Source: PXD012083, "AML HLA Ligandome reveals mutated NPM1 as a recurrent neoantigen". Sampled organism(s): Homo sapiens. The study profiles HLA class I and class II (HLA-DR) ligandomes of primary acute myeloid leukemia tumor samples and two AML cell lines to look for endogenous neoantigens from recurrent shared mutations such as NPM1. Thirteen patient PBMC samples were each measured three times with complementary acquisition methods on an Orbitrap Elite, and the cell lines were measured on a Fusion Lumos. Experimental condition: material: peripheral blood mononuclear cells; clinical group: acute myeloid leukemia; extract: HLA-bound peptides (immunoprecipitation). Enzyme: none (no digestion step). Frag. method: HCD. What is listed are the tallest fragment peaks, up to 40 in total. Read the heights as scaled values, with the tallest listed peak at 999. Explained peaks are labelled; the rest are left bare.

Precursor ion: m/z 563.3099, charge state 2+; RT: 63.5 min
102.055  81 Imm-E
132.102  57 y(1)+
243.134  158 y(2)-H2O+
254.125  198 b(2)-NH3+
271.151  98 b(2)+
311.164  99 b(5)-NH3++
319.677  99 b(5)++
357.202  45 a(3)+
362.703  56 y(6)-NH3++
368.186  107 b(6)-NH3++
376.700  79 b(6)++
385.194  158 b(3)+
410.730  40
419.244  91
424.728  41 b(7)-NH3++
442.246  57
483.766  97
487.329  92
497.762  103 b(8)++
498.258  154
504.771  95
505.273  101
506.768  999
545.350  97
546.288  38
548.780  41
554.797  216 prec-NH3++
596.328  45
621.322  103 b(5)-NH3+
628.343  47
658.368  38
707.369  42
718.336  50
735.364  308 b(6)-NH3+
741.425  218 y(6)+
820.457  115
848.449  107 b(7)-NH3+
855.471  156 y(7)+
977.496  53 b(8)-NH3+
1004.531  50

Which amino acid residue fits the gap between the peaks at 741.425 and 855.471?
Observed difference: 114.046. Matching residue: asparagine (N). Residue mass: 114.043.

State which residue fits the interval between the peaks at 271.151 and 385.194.
The two peaks differ by 114.043; this matches asparagine (N), residue mass 114.043.

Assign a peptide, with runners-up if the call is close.
NRNPRNLEL
Assignment confidence: 99%

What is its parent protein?
Large ribosomal subunit protein uL18m (MRPL18, Q9H0U6), residues 50 to 58.

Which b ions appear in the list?
b2, b3, b5, b6 and b8.

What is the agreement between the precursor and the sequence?
Against the calculated m/z of 563.3098, the error is +0.2 ppm.

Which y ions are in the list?
y1, y6 and y7.